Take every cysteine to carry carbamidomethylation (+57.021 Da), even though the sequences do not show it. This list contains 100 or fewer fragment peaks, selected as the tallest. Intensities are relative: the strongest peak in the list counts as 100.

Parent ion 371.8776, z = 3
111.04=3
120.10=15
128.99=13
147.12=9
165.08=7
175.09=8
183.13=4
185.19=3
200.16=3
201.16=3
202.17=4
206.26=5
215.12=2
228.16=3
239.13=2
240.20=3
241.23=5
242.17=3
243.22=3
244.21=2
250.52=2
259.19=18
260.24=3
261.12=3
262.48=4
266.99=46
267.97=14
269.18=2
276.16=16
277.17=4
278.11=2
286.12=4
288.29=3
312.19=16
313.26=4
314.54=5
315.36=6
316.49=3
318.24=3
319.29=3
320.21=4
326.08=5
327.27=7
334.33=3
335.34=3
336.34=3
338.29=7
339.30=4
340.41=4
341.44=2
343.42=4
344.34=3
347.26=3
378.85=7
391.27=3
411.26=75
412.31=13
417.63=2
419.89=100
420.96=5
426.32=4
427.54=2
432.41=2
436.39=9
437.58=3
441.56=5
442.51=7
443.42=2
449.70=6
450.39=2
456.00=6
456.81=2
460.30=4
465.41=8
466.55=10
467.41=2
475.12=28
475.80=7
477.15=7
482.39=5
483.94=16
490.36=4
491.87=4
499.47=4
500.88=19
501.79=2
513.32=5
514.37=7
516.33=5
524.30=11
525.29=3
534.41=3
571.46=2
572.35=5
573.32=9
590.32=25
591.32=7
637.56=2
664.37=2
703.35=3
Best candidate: FQSNLIVHR (confidence 99%)
Molecular formula: C50H80N16O13 | Backbone bonds with an ion: 6 of 8 | From protein: B-cell lymphoma/leukemia 11B (BCL11B, Q9C0K0) | Protein positions: 438-446 | Taxon: Homo sapiens | Observed mass: 1112.611 Da
Peaks accounted for: 175.09 = y1, 312.19 = y2, 411.26 = y3, 524.30 = y4, 419.89 = y7++, 483.94 = y8++, 276.16 = b2, 590.32 = b5, 703.35 = b6, 259.19 = b2-NH3, 573.32 = b5-NH3, 120.10 = imm F, 412.31 = y3 isotope, 525.29 = y4 isotope, 591.32 = b5 isotope

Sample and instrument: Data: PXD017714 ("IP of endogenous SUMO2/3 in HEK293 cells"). The sample was prepared from Homo sapiens. Sample details: strain: HEK293 Flp-In T-REx; material: cells; genotype: tetracycline-inducible BirA*-glucocorticoid receptor (wild type GR); treatment: vehicle (ethanol); time: 2 h; temperature: 37 °C (no heat shock); extract: SUMO2/3 immunoprecipitation. Enzyme used for proteolysis: trypsin. Fragmentation was carried out by CID, with LTQ Orbitrap Elite as the instrument. Expect fragment mass errors of up to 0.5 m/z.